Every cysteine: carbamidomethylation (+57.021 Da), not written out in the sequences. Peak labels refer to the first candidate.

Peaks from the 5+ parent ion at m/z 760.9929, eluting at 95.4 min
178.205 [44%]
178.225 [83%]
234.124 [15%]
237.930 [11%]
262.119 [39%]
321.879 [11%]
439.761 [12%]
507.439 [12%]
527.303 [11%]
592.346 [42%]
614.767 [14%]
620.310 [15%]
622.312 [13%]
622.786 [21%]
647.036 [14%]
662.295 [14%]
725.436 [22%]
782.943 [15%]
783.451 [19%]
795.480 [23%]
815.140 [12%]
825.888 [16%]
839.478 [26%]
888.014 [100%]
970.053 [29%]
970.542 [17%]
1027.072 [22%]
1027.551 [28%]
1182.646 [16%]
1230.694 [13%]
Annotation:
y7 795.48
y12++ 725.44
y13++ +D 782.94
y14++ +L 839.48
y15++ +P 888.01
y15+++ 592.35
y17++ +DY 1027.07
b2 +FN 262.12
b11++ 622.79
a2 234.12
y13++ M+1 783.45
Suggested sequence: FNIDGNNERPSPPPNVDYPLDGEK(gg)ILHILGSIR
Match confidence: fairly high, 90%
PTMs: a diglycine remnant of ubiquitin on K24
Precursor mass error: -0.0 ppm
Backbone bonds with an ion: 8 of 32
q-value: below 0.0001
From protein: Actin-related protein 10 (ACTR10, Q9NZ32)
Residues: 231-263
Taxon: Homo sapiens
Precursor neutral mass: 3799.928 Da

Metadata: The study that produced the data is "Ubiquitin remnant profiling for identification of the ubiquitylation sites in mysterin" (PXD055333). Biological source: Homo sapiens. Recorded for this sample: strain: HEK293T; material: cells; genotype: mysterin wild type overexpression; extract: K-ε-GG ubiquitin remnant peptide enrichment. The digestion used trypsin. Instrument: Orbitrap Fusion Lumos; fragmentation: HCD.